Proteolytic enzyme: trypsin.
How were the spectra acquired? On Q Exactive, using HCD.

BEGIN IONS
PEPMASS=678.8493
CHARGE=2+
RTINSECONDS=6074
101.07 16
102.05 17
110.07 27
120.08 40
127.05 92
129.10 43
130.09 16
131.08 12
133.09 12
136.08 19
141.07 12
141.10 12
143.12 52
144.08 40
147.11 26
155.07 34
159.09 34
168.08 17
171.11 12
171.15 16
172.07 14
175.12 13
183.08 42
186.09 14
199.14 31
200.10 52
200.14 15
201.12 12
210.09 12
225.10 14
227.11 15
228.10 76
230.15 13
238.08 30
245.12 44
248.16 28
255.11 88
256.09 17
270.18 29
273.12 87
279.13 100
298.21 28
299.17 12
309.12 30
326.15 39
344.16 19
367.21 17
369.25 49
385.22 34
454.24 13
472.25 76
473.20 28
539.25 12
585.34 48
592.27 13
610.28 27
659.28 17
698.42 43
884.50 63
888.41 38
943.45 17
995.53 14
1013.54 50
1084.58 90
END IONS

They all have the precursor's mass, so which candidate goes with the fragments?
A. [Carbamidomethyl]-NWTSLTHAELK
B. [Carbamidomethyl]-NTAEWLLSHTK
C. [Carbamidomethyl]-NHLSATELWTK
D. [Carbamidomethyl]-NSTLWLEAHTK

Option B: [Carbamidomethyl]-NTAEWLLSHTK.

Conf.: 0.90
Peaks accounted for:
- 102.05: E immonium
- 110.07: H immonium
- 129.10: y1-H2O
- 130.09: y1-NH3
- 144.08: a1
- 147.11: y1
- 159.09: W immonium
- 172.07: b1
- 201.12: int(LS)
- 225.10: int(SH)
- 230.15: y2-H2O
- 245.12: a2
- 248.16: y2
- 255.11: b2-H2O
- 256.09: b2-NH3
- 273.12: b2
- 326.15: b3-H2O
- 344.16: b3
- 367.21: y3-H2O
- 385.22: y3
- 454.24: y4-H2O
- 472.25: y4
- 473.20: b4
- 585.34: y5
- 659.28: b5
- 698.42: y6
- 884.50: y7
- 995.53: y8-H2O
- 1013.54: y8
- 1084.58: y9